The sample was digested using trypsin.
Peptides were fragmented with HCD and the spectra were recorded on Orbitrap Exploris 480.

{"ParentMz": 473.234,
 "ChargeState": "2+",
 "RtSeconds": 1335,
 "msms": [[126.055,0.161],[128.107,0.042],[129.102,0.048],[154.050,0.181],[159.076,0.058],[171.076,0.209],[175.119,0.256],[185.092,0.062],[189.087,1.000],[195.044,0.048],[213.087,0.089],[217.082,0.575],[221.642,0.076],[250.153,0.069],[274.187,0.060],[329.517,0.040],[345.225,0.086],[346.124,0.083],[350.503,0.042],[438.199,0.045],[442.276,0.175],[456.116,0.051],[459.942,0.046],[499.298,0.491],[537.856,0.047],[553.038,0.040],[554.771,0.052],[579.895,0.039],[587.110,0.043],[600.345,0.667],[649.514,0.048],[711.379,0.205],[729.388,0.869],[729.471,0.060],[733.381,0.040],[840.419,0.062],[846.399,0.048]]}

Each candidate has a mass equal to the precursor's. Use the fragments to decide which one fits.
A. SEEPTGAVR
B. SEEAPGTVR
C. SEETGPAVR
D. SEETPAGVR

Select C (SEETGPAVR). Compare the matched b and y ions: 7 for A, 6 for B, 11 for C and 8 for D.

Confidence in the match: high
Assignments: 189.09 is a2, 729.39 is y7, 600.35 is y6, 217.08 is b2, 499.30 is y5, 175.12 is y1, 711.38 is y7-H2O, 442.28 is y4, 345.23 is y3, 346.12 is b3, 221.64 is y4++, 250.15 is y5++, 840.42 is y8-H2O, 274.19 is y2, 159.08 is internal TG